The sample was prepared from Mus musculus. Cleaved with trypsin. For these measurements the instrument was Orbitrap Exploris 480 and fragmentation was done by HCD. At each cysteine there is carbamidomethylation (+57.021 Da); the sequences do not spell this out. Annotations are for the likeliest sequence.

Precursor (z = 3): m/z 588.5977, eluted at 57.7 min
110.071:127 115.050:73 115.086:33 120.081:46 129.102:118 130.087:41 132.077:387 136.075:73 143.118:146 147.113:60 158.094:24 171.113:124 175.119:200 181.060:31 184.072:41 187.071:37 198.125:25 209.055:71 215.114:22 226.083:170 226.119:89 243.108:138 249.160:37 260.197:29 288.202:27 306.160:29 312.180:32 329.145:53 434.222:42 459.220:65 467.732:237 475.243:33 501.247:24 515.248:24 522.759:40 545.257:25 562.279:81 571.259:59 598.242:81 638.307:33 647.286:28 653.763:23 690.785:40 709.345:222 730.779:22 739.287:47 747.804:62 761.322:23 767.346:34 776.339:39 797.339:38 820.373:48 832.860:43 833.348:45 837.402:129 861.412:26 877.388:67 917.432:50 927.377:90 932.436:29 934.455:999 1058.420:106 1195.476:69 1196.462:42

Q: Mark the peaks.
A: y1 = 175.119; y2 = 312.180; y3 = 475.243; y4 = 638.307; y5 = 767.346; y6 = 927.377; y7 = 1058.420; y8 = 1195.476; y8²⁺ = 598.242; y10²⁺ = 690.785; y11²⁺ = 747.804; y12²⁺ = 797.339; y13²⁺ = 832.860; b2 = 171.113; b8 = 837.402; y1-NH3 = 158.094; y9-NH3²⁺ = 653.763; y11-NH3²⁺ = 739.287; b8-NH3 = 820.373; a2 = 143.118; imm. H = 110.071; imm. Y = 136.075

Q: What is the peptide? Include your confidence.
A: VAVNGQHMCEYYHR 0.99